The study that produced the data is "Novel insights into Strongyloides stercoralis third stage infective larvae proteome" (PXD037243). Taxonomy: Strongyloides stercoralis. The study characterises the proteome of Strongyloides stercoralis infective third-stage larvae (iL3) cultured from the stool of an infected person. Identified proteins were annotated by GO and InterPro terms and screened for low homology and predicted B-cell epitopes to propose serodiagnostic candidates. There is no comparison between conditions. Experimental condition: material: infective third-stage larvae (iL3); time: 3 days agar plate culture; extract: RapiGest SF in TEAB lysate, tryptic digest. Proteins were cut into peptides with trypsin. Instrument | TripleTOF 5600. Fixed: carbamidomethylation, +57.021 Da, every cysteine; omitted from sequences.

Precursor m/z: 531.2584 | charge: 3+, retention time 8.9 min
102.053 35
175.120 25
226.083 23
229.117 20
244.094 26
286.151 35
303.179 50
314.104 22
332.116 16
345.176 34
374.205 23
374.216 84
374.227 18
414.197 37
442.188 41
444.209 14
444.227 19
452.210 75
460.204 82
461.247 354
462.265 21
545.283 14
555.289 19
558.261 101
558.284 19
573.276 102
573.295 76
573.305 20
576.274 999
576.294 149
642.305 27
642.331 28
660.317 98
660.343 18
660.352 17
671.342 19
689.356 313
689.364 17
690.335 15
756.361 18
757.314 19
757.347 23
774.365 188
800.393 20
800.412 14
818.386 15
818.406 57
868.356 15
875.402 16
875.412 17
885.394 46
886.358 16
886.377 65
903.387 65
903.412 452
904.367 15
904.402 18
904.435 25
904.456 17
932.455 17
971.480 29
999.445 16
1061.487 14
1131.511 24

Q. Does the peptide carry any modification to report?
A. None.

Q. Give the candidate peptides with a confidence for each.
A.
1. KTDDLSNELDSAQR, firm

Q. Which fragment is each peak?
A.
175.120  y_1+
226.083  int. NE-H2O
229.117  int. DL
244.094  int. NE
286.151  y_2-NH3+
303.179  y_2+
345.176  b_3+
374.216  y_3+
442.188  b_4-H2O+
444.209  int. LSNE
444.227  y_4-NH3+
452.210  b_8++
460.204  b_4+
461.247  y_4+
558.261  y_5-H2O+
573.295  b_5+
576.274  y_5+
642.305  b_6-H2O+
660.317  b_6+
671.342  y_6-H2O+
689.356  y_6+
756.361  b_7-H2O+
757.347  b_7-NH3+
774.365  b_7+
800.393  y_7-H2O+
818.406  y_7+
875.412  a_8+
885.394  b_8-H2O+
886.377  b_8-NH3+
903.412  b_8+
932.455  y_8+
999.445  b_9-NH3+
1131.511  b_10+

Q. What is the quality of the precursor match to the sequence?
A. Against the calculated m/z of 531.2568, the error is +3.0 ppm.

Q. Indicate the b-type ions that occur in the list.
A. b3, b4, b5, b6, b7, b8 and b10.

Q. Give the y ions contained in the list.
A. y1, y2, y3, y4, y5, y6, y7 and y8.

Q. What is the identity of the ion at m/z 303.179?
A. m/z 303.179 corresponds to y_2+, i.e. the last 2 residues (QR), charge 1+.